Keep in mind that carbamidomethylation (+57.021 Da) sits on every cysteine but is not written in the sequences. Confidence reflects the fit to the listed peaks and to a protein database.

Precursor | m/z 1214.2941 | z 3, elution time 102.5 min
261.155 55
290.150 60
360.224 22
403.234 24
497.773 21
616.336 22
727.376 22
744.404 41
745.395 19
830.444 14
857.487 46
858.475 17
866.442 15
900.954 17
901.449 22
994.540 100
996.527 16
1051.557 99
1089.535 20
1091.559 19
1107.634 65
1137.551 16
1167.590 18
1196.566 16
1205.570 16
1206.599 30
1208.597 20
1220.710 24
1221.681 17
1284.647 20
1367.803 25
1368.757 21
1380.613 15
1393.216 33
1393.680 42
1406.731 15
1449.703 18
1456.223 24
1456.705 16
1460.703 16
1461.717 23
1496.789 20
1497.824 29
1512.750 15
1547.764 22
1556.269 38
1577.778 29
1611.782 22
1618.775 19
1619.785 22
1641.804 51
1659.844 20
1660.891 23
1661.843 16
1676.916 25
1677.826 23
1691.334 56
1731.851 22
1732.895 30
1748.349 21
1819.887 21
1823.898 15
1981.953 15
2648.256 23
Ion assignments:
261.155: y2
290.150: b3
360.224: y3
403.234: b4
497.773: y8++
616.336: y5
727.376: y6-NH3
744.404: y6
830.444: y13++
857.487: y7
866.442: b16++
900.954: b17-H2O++
901.449: b17-NH3++
994.540: y8
1107.634: y9
1137.551: b20++
1208.597: p-NH3+++
1220.710: y10
1547.764: b14
1981.953: b18
Sequence: AAFLQSLVEDRTESALSYYEFLLHIQQQVNK
Certainty: 99%
Runners-up: none
PTMs: none
Elemental formula: C165H254N42O51
Mass error: +0.9 ppm
Source protein: Protein transport protein Sec24A (Sec24a, Q3U2P1)
Taxon: Mus musculus
Precursor neutral mass: 3639.860 Da
Order taken from the database: A1-F3, Q5-S14, A15-L16, S17-Y18, Y19-E20, N30-K31

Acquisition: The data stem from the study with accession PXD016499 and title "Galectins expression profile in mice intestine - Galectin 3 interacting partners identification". The specimen is from Mus musculus. Proteins were digested with trypsin. For these spectra the fragmentation method was HCD.